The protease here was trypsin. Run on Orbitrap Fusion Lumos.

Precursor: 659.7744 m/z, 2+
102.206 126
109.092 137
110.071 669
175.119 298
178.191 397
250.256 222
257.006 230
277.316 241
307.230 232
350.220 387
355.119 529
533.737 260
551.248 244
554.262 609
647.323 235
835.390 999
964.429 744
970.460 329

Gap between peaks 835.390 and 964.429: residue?
The observed gap, 129.039, agrees with the residue mass of glutamate (E), 129.043.

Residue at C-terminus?
Arginine, symbol R.

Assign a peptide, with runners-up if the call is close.
C[Carbamidomethyl]GHEGMAYHTR
Confidence: 0.99
Lower-ranked matches: none found

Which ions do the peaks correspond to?
immonium H 110.071
y1 175.119
b3 355.119
y9++ 551.248
y5 647.323
y7 835.390
y8 964.429

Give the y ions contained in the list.
y1, y5, y7, y8 and y9.